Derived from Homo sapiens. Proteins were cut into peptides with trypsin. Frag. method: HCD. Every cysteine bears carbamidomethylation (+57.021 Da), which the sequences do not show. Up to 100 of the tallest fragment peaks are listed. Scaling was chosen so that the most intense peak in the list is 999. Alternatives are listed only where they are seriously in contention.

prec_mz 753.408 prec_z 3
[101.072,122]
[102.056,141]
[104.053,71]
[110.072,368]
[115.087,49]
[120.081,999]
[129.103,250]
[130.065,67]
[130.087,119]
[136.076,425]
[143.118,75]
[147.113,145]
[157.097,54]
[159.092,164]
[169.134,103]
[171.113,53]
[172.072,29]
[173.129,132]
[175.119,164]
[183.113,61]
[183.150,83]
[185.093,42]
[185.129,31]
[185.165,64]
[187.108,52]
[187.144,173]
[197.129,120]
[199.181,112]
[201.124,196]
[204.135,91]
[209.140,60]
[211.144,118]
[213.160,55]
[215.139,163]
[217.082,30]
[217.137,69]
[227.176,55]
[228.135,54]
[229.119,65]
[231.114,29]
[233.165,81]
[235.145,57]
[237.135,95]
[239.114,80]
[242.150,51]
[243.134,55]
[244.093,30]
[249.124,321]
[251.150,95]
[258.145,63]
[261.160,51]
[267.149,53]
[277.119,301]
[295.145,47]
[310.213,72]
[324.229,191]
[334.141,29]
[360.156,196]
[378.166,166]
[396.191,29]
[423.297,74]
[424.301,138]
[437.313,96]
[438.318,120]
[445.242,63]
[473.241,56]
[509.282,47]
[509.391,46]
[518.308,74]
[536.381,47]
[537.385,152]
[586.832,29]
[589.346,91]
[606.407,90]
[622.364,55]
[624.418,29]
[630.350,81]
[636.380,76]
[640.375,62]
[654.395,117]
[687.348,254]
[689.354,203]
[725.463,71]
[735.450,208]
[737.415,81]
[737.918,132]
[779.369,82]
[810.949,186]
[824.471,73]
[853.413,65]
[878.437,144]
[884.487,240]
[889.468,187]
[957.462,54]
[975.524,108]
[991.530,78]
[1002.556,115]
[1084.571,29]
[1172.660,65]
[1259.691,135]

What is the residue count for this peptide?
A total of 19 residues.

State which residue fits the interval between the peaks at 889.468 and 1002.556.
They sit 113.088 apart, and that matches leucine or isoleucine (L/I) (residue mass 113.084).

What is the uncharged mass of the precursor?
Result 2257.202 Da; calc: (m/z − 1.00728) × 3.

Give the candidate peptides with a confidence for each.
- FETIFFTISGLIHYAPVFR 99%

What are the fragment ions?
102.056 -> imm E, 110.072 -> imm H, 120.081 -> imm F, 136.076 -> imm Y, 175.119 -> y1, 249.124 -> a2, 258.145 -> ISG internal, 277.119 -> b2, 360.156 -> b3-H2O, 378.166 -> b3, 396.191 -> FFT internal, 445.242 -> y7++, 473.241 -> b4-H2O, 518.308 -> y4, 586.832 -> y10++, 589.346 -> y5, 630.350 -> y11++, 737.415 -> y13++, 737.918 -> y13++ isotope, 810.949 -> y14++, 884.487 -> y15++, 889.468 -> y7, 1002.556 -> y8, 1172.660 -> y10, 1259.691 -> y11

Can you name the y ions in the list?
y1, y4, y5, y7, y8, y10, y11, y13, y14 and y15.

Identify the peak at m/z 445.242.
The m/z 445.242 peak is y7++, meaning the last 7 residues (HYAPVFR), charge 2+.

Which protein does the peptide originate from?
Adenosine deaminase 2 (ADA2, Q9NZK5), residues 207 to 225.